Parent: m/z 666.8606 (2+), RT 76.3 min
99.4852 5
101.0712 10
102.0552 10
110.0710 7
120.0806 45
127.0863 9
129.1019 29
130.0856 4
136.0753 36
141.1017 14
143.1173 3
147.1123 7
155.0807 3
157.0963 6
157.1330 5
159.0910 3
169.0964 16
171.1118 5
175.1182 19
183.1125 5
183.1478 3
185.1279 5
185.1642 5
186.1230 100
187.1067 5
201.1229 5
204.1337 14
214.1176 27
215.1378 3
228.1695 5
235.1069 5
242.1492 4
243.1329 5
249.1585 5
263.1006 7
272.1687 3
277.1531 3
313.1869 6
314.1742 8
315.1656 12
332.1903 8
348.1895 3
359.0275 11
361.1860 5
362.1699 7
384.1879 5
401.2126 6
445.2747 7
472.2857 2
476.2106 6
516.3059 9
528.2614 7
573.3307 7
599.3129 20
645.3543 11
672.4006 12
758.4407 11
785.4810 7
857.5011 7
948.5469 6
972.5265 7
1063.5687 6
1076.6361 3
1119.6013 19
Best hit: no reliable match
Precursor neutral mass: 1331.707 Da

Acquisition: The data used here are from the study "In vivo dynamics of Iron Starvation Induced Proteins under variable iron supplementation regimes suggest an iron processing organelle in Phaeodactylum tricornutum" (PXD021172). Sample source (organism): Phaeodactylum tricornutum. Sample conditions: material: cells. Protease used: trypsin. Instrument used: Q Exactive Plus.